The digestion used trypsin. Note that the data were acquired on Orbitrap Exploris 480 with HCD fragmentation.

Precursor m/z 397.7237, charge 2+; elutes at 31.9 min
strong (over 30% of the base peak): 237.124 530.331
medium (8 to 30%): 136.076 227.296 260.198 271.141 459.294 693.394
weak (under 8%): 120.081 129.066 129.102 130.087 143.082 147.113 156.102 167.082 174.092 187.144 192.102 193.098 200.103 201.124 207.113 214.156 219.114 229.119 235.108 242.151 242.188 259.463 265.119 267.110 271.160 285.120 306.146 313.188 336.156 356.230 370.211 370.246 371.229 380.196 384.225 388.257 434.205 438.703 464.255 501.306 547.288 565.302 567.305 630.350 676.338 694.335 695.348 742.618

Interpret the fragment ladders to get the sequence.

The precursor sits at m/z 397.7237 with charge 2+, so the neutral mass is 793.433 Da.

y series (read from the C-terminus; start 19.018, water plus a proton):
y1 147.113: +128.095 = K
y2 260.198: +113.085 = L/I
y3 388.257: +128.059 = Q
y4 459.294: +71.037 = A
y5 530.331: +71.037 = A
y6 693.394: +163.063 = Y
Final y -> MH+: 101.05 = T

Beginning at a proton (1.007), read the b ions from the N-terminus:
b2 265.119: +264.112 = a gap consistent with T + Y
b3 336.156: +71.037 = A

The peptide matched here is TYAAQIK; its mass is calculated as 793.433 Da. These steps cannot tell L from I.

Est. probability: 99%
Ions assigned:
y1	147.113
y2	260.198
y3	388.257
y4	459.294
y5	530.331
y6	693.394
b2	265.119
b3	336.156
y1-18	129.102
y1-17	130.087
y2-18	242.188
y3-18	370.246
y3-17	371.229
a2	237.124
int(AA)	143.082
int(AQ)	200.103
int(YA-28)	207.113
int(QI-28)	214.156
int(YA)	235.108
int(QI)	242.151
int(AAQ)	271.141
int(YAA)	306.146
int(AQI)	313.188
int(AAQI)	384.225
int(YAAQ)	434.205
imm. Y	136.076